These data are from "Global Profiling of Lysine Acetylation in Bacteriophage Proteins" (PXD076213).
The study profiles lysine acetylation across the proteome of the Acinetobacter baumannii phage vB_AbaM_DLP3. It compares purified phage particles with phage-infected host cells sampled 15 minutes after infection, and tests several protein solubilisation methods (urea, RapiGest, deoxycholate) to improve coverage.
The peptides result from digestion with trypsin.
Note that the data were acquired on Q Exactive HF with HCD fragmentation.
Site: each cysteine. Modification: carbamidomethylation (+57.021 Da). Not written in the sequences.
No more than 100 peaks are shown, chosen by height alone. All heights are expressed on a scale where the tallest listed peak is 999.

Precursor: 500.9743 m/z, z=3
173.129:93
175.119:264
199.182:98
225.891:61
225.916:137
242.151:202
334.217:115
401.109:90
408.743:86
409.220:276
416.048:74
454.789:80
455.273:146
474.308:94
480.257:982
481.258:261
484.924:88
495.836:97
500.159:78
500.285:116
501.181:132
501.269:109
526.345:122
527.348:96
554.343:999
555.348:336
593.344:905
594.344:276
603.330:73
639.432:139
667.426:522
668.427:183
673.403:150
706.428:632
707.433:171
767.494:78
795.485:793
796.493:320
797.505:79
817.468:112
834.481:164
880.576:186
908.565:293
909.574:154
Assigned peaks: 554.343 b5, 480.257 y4, 593.344 y5, 795.485 b7, 706.428 y6, 667.426 b6, 555.348 b5 M+1, 796.493 b7 M+1, 908.565 b8, 409.220 y3, 594.344 y5 M+1, 175.119 y1, 481.258 y4 M+1, 242.151 internal QI, 880.576 a8, 668.427 b6 M+1, 707.433 y6 M+1, 834.481 y7, 909.574 b8 M+1, 455.273 b4, 639.432 a6, 526.345 a5, 334.217 b6^2+, 817.468 y7-17, 454.789 b8^2+, 767.494 a7
Shortlist: {"RQIGVLQLIAAYR": "99%"}
Modified residues: none
Molecular formula: C68H117N21O17
Calculated mass: 1499.8936 Da
Matched intensity: 83%
Precursor neutral mass: 1499.901 Da